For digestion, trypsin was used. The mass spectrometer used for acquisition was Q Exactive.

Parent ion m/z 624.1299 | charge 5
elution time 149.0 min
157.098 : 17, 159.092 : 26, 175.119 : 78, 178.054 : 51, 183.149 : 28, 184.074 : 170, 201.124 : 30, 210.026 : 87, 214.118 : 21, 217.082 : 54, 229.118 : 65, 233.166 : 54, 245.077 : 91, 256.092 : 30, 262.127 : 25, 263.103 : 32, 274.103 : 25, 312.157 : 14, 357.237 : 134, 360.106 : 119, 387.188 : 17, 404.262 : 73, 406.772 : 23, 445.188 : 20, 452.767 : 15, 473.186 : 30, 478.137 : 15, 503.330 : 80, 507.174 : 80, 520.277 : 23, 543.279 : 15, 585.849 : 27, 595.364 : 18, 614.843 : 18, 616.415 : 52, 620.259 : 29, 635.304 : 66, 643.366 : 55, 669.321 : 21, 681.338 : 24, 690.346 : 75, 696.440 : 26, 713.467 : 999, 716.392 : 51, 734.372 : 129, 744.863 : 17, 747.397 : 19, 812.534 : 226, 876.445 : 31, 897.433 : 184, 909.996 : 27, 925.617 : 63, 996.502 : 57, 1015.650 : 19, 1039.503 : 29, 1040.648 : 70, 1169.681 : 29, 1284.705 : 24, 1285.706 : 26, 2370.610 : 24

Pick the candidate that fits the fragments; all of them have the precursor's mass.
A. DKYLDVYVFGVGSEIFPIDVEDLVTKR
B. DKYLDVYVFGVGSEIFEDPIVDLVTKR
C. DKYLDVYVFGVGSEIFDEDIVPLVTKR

(C)

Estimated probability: 99%
Assigned peaks: 175.119 y1+, 404.262 y3+, 503.330 y4+, 616.415 y5+, 713.467 y6+, 357.237 y6++, 812.534 y7+, 406.772 y7++, 925.617 y8+, 1040.648 y9+, 1169.681 y10+, 1284.705 y11+, 716.392 y12++, 520.277 b4+, 635.304 b5+, 734.372 b6+, 897.433 b7+, 996.502 b8+, 696.440 y6-NH3+, 157.098 int(GV), 201.124 int(VT), 214.118 int(GVG), 217.082 int(SE), 229.118 int(LD), 245.077 int(DE), 256.092 int(GSE-H2O), 263.103 int(FD), 274.103 int(GSE), 360.106 int(DED), 387.188 int(GSEI), 473.186 int(DEDI), 507.174 int(FDED), 1285.706 y11+ M+1